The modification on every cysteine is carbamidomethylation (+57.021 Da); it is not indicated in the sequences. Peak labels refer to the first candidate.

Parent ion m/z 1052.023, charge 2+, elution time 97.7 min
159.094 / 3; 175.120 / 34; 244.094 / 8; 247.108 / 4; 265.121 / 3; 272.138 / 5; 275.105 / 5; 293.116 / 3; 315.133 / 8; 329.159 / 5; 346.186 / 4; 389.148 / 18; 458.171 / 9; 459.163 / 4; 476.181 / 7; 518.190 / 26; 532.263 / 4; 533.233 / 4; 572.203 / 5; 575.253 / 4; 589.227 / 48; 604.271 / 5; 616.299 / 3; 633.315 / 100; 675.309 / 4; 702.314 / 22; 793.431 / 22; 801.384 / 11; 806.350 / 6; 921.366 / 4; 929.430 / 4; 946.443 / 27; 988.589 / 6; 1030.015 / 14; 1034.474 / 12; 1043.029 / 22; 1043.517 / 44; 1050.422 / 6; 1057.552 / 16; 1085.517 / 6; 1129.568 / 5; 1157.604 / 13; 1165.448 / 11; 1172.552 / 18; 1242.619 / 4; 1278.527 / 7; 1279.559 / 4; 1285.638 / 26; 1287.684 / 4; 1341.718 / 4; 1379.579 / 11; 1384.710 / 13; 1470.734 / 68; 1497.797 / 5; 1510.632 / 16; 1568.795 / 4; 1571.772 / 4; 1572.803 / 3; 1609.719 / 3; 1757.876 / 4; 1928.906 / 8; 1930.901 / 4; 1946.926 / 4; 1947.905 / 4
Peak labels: 159.094 [immonium W] | 175.120 [y1] | 244.094 [NE internal] | 247.108 [a2] | 272.138 [y2-NH3] | 275.105 [b2] | 315.133 [NEA internal] | 329.159 [y3-NH3] | 346.186 [y3] | 389.148 [b3] | 518.190 [b4] | 532.263 [y4] | 572.203 [b5-NH3] | 589.227 [b5] | 633.315 [y5] | 702.314 [b6] | 793.431 [y14^2+] | 801.384 [b7] | 946.443 [y8] | 1043.517 [precursor-NH3^2+] | 1085.517 [y9-NH3] | 1157.604 [b10] | 1172.552 [y10-NH3] | 1285.638 [y11-NH3] | 1384.710 [y12-NH3] | 1470.734 [b13] | 1497.797 [y13-NH3] | 1571.772 [b14] | 1757.876 [b15]
Leading candidate: [Glu->pyro-Glu]-EYNEALVLSRPTDTWGNR
Match confidence: medium
Neutral mass: 2102.031 Da

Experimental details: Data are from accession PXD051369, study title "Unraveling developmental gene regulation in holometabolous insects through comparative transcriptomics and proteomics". organism=Bombyx mori. Conditions of this sample: material: whole animal; time: egg, freshly laid (white); stage: egg. The digestion used trypsin. The instrument was Orbitrap Exploris 480, and the fragmentation method was HCD.